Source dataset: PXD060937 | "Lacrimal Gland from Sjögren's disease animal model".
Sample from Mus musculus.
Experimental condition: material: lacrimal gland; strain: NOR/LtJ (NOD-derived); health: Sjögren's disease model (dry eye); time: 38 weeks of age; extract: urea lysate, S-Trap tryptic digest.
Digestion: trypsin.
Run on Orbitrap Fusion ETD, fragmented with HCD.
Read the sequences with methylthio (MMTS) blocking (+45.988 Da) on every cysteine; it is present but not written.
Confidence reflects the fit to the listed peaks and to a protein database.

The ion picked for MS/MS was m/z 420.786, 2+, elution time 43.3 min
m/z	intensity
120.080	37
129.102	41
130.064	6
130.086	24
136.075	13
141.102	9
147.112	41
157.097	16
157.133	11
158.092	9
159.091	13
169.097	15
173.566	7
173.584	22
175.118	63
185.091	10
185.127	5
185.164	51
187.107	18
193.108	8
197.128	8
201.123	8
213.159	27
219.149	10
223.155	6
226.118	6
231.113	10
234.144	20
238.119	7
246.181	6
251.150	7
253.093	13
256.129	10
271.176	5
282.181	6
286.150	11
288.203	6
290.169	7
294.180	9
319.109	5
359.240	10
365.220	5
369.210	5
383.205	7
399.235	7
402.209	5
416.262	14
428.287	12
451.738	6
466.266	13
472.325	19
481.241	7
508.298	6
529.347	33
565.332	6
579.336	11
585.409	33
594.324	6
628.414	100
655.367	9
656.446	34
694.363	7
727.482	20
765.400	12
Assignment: LVVLQLR
ID confidence: 0.80
Other possibilities: IVVLLQR 0.10
Peak labels (best match): y1-17 at 158.09, y1 at 175.12, a2 at 185.16, b2 at 213.16, y2-17 at 271.18, y2 at 288.20, y3-17 at 399.24, y3 at 416.26, y4 at 529.35, y5 at 628.41, y6 at 727.48